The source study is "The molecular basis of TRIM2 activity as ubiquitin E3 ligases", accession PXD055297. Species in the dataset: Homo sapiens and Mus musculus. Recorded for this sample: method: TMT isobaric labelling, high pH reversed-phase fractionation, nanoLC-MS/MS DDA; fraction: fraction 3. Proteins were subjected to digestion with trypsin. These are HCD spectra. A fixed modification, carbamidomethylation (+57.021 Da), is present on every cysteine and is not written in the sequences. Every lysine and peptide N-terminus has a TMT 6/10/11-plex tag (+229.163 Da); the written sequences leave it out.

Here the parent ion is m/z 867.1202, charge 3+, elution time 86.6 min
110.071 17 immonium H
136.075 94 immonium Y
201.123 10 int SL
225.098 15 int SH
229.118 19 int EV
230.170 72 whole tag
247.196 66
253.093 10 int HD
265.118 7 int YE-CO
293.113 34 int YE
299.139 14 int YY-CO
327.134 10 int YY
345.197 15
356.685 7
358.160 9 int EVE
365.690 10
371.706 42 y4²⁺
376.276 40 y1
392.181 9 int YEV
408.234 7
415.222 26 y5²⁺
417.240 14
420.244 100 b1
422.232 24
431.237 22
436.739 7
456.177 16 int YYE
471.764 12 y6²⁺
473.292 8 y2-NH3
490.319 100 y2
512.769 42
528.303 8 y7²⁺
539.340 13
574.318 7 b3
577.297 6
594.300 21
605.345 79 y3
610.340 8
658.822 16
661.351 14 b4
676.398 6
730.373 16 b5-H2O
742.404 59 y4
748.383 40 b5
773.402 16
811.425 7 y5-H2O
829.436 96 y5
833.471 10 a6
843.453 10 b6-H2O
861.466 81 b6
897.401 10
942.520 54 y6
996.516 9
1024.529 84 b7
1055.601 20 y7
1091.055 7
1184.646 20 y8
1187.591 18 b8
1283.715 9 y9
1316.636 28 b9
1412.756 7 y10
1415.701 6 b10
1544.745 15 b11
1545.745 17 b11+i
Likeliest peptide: W(kyn)PGSSLYYEVEILSHDNK (high, 90%)
Modifications: oxidation to kynurenine on W1 | Chemical formula: C113[13C]8H181N25[15N]2O36 | Calculated monoisotopic mass: 2598.3372 Da | Precursor error: +0.6 ppm | Cleavages seen: 16 of 17 | Protein match: Delta(14)-sterol reductase LBR (Lbr, Q3U9G9) | Precursor neutral mass: 2598.339 Da | Order not fixed by the main ion series: P2-G3